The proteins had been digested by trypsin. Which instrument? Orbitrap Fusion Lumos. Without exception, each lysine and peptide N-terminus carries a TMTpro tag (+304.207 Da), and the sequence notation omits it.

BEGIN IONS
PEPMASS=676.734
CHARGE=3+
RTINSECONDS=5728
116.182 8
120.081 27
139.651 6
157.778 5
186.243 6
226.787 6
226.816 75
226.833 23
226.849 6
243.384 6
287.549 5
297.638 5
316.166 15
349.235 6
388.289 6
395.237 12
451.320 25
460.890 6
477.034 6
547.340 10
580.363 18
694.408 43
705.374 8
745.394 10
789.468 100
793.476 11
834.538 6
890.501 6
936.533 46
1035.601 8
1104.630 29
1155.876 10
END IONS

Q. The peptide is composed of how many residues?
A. Residue count: 12.

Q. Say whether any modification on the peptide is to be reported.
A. The answer is no.

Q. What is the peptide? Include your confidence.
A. LEELFVSLVNEK
Conf.: almost certain, 99%

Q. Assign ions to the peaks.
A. 120.081 [immonium F]; 451.320 [y1]; 547.340 [b2]; 580.363 [y2]; 694.408 [y3]; 789.468 [b4]; 793.476 [y4]; 936.533 [b5]; 1035.601 [b6]; 1104.630 [b7-H2O]

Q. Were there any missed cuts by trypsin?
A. Zero.

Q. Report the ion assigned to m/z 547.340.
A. That's b2 at m/z 547.340, in other words the first 2 residues (LE), charge 1+.